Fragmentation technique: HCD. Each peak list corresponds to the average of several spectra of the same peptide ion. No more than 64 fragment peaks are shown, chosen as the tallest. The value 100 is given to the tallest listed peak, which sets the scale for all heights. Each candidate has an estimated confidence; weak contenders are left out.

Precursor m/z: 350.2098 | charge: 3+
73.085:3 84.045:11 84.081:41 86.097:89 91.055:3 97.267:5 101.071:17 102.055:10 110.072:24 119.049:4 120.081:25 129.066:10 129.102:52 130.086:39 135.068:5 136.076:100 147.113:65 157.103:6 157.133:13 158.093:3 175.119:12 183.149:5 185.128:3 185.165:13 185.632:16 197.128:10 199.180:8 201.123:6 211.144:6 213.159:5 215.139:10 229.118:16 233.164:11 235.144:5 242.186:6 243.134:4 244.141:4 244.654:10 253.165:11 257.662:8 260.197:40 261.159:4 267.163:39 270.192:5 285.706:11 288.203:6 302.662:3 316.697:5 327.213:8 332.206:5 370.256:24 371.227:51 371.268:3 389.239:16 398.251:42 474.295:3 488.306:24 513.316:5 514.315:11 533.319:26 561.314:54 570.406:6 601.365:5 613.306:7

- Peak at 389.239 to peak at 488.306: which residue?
  The gap is 99.067, which matches valine (V), residue mass 99.068.

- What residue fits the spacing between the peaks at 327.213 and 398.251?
  With a residue mass of 71.037, alanine (A) matches the gap of 71.038.

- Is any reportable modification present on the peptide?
  None.

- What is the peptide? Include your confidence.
  LRGAYVELK
P(correct): 99%

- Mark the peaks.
  y1: 147.113
y2: 260.197
y3: 389.239
y4: 488.306
y4 2+: 244.654
b2: 270.192
b3: 327.213
b4: 398.251
b5: 561.314
y1-H2O: 129.102
y1-NH3: 130.086
y2-H2O: 242.186
y3-H2O: 371.227
b2-NH3: 253.165
a4: 370.256
a5: 533.319
internal GA-CO: 101.071
internal GA: 129.066
internal VE-CO: 201.123
internal EL-CO: 215.139
internal VE: 229.118
internal EL: 243.134
immonium E-H2O: 84.045
immonium K-NH3: 84.081
immonium L/I: 86.097
immonium E: 102.055
immonium Y: 136.076

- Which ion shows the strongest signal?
  The identity of the m/z 136.076 peak is immonium Y: the immonium ion of tyrosine.

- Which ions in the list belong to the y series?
  y1, y2, y3 and y4.

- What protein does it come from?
  High-affinity choline transport protein (betT, P0ABC9), residues 564 to 572.